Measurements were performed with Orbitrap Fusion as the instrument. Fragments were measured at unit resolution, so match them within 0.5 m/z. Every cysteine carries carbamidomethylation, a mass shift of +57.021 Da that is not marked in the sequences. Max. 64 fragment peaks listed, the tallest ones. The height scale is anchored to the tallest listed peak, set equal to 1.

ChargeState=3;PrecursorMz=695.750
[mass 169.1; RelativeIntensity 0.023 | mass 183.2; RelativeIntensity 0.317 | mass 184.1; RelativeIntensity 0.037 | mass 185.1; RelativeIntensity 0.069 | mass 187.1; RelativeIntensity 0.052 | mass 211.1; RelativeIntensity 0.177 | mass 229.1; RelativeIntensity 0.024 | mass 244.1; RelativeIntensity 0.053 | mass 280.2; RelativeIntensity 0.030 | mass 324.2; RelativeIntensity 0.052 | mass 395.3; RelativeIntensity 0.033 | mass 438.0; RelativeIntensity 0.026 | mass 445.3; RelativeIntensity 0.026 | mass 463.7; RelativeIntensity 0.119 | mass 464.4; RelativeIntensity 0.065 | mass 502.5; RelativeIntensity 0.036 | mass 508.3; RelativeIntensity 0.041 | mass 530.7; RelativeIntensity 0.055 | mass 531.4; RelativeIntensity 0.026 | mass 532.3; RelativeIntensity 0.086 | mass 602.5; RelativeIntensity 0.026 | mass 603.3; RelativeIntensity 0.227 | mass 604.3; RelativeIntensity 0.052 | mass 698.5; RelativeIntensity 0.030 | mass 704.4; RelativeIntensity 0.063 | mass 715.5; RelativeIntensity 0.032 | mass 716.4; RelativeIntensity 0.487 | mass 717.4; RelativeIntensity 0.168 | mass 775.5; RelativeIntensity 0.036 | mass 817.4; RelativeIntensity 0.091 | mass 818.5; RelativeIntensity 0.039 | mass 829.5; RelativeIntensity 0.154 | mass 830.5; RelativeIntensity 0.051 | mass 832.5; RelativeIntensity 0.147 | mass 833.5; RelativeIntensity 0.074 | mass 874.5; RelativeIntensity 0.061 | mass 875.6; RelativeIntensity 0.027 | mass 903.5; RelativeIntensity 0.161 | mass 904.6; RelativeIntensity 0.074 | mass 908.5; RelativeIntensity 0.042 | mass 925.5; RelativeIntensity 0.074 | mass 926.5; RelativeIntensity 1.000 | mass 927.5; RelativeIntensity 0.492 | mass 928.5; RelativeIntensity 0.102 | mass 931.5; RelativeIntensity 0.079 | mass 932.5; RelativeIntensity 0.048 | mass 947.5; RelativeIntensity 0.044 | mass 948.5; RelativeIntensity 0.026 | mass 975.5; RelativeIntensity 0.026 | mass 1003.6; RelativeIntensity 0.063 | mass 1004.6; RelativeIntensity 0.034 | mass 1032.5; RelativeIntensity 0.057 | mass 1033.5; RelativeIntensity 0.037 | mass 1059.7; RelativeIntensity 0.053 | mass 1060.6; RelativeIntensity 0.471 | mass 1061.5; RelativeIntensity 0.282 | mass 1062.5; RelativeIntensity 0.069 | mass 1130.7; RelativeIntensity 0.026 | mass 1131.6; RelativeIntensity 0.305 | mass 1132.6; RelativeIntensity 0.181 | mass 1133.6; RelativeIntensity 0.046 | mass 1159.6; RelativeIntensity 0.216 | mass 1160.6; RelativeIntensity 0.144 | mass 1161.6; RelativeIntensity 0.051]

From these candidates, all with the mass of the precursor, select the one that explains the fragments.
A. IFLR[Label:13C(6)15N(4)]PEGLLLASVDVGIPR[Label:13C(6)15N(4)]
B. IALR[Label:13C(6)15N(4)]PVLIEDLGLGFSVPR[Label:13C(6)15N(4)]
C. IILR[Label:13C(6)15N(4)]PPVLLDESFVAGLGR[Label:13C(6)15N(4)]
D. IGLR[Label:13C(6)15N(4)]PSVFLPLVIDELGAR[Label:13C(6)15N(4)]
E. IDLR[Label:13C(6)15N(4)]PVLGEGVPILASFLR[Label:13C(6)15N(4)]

The peptide is IDLR[Label:13C(6)15N(4)]PVLGEGVPILASFLR[Label:13C(6)15N(4)] (E). Matching the b and y ions to the spectrum gives 3 for A, 4 for B, 4 for C, 5 for D and 19 for E.

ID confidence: 99%
Assignments:
185.1	y1
445.3	y3
532.3	y4
603.3	y5
716.4	y6
829.5	y7
926.5	y8
463.7	y8(2+)
229.1	b2
508.3	b4
704.4	b6
817.4	b7
874.5	b8
1003.6	b9
502.5	b9(2+)
1060.6	b10
530.7	b10(2+)
1159.6	b11
280.2	y2-18
698.5	y6-18
908.5	y8-18
211.1	b2-18
324.2	b3-18
604.3	y5 13C
717.4	y6 13C
818.5	b7 13C
830.5	y7 13C
875.6	b8 13C
927.5	y8 13C
1004.6	b9 13C
1061.5	b10 13C
1160.6	b11 13C